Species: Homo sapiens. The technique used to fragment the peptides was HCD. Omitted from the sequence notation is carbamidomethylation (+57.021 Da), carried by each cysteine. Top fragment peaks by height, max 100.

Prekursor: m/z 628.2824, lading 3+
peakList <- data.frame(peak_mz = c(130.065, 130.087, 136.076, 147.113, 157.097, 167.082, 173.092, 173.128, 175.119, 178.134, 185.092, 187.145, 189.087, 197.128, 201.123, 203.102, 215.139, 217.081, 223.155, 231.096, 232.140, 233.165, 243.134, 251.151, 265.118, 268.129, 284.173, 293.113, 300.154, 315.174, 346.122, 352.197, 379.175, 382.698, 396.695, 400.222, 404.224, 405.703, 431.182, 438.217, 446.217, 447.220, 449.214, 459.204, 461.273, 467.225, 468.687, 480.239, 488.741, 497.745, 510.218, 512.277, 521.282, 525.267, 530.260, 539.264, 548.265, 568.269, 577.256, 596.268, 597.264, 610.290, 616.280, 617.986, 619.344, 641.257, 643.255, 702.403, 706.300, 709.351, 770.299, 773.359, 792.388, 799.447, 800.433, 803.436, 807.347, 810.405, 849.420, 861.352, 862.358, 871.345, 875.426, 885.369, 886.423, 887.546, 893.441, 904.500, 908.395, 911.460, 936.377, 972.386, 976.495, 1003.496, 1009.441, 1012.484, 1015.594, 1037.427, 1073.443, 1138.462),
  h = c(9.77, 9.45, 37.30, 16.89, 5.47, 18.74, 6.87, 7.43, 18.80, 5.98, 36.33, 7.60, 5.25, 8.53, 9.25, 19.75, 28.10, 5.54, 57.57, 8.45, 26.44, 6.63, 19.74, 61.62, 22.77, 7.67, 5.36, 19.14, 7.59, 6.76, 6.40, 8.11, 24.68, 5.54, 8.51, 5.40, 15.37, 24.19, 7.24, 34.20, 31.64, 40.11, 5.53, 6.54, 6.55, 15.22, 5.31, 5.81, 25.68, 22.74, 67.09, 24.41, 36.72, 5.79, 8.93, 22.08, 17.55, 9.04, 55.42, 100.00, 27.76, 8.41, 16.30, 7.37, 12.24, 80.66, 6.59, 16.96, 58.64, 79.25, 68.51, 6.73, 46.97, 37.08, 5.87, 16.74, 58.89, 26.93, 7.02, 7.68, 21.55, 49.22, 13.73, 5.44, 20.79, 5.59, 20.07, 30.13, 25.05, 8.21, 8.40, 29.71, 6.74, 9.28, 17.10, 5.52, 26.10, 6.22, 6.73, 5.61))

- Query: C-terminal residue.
  It is arginine (R).

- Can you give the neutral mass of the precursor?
  With 1.00728 as the proton mass, (m/z − 1.00728) × 3 = 1881.825 Da.

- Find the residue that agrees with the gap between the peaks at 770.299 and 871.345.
  The residue mass of threonine (T) is 101.048, which matches the gap of 101.046.

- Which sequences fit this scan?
  HISEELTTTTEMMM(+15.99)GR (95%)

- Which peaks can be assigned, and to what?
  173.128 [int IS-CO], 175.119 [y1], 185.092 [int TT-H2O], 187.145 [int LT-CO], 189.087 [int SE-CO], 197.128 [int LT-H2O], 201.123 [int IS], 203.102 [int TT], 215.139 [int LT], 217.081 [int SE], 223.155 [a2], 231.096 [int TE], 232.140 [y2], 243.134 [int EL], 251.151 [b2], 346.122 [int SEE], 379.175 [y3], 396.695 [b7-H2O²⁺], 405.703 [b7²⁺], 446.217 [y4-CH4SO], 447.220 [b8-H2O²⁺], 449.214 [b4-H2O], 467.225 [b4], 497.745 [b9-H2O²⁺], 510.218 [y4], 548.265 [b10-H2O²⁺], 568.269 [a5], 577.256 [y5-CH4SO], 596.268 [b5], 641.257 [y5], 706.300 [y6-CH4SO], 709.351 [b6], 770.299 [y6], 792.388 [b7-H2O], 807.347 [y7-CH4SO], 810.405 [b7], 871.345 [y7], 893.441 [b8-H2O], 908.395 [y8-CH4SO], 972.386 [y8], 1009.441 [y9-CH4SO], 1073.443 [y9]

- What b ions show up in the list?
  b2, b4, b5, b6 and b7.

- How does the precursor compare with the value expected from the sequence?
  The m/z should be 628.2830 in theory, so the error is -0.9 ppm.